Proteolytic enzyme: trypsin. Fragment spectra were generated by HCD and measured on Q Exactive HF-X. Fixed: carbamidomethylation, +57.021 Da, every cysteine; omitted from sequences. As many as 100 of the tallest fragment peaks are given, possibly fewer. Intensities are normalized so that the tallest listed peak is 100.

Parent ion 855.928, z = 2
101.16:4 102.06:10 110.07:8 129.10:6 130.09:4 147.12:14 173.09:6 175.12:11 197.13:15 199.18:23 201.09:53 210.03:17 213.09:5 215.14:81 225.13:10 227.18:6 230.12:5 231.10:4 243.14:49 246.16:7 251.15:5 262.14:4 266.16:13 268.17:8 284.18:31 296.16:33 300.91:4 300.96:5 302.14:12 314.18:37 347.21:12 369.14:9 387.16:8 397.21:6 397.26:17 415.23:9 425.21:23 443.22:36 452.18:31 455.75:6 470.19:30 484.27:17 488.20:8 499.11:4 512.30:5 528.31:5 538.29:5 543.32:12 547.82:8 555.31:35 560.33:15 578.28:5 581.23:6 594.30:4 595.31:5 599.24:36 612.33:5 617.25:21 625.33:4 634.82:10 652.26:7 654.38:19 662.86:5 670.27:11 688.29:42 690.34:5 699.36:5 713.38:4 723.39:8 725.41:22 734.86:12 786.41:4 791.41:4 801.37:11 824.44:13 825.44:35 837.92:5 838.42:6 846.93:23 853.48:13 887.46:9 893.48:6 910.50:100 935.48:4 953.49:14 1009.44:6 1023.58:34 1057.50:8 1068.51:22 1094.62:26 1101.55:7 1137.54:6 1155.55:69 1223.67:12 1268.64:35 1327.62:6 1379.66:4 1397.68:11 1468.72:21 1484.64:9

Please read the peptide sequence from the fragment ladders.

A neutral mass of 1709.841 Da follows from the precursor at m/z 855.928 with charge 2+.

With water plus a proton (19.018) as the starting point, the y ladder from the C-terminus reads:
y1 147.12: +128.10 = K
y2 284.18: +137.06 = H
y3 397.26: +113.08 = L/I
y4 560.33: +163.07 = Y
y5 723.39: +163.06 = Y
y6 824.44: +101.05 = T
y7 953.49: +129.05 = E
y8 1068.51: +115.02 = D
y9 1155.55: +87.04 = S
y10 1268.64: +113.09 = L/I
y11 1397.68: +129.04 = E
y12 1468.72: +71.04 = A
Whole peptide (MH+) minus the last y ion: 242.13 = a gap that fits E + L/I, or K + N (order open)

b ions read from the N-terminal end; the starting point is a proton (1.007):
b2 243.14: +242.13 = a gap that fits E + L/I, or K + N (order open)
b3 314.18: +71.04 = A
b4 443.22: +129.04 = E

Together the steps give <gap 242.13>AELSDETYYLHK, with each open stretch written as its mass. Any L could be I.

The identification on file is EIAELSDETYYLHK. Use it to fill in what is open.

- EI: calculated 242.127, observed 242.13
Calculated mass 1709.815 Da; observed 1709.841 Da.

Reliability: 99%
Assigned peaks:
* 102.06 = a1
* 110.07 = imm H
* 129.10 = y1-H2O
* 130.09 = y1-NH3
* 147.12 = y1
* 215.14 = a2
* 225.13 = b2-H2O
* 243.14 = b2
* 266.16 = y2-H2O
* 284.18 = y2
* 296.16 = b3-H2O
* 314.18 = b3
* 397.26 = y3
* 415.23 = a4
* 425.21 = b4-H2O
* 443.22 = b4
* 538.29 = b5-H2O
* 560.33 = y4
* 578.28 = y9++
* 625.33 = b6-H2O
* 634.82 = y10++
* 690.34 = y11-H2O++
* 723.39 = y5
* 734.86 = y12++
* 824.44 = y6
* 846.93 = precursor-H2O++
* 935.48 = y7-H2O
* 953.49 = y7
* 1068.51 = y8
* 1137.54 = y9-H2O
* 1155.55 = y9
* 1268.64 = y10
* 1379.66 = y11-H2O
* 1397.68 = y11
* 1468.72 = y12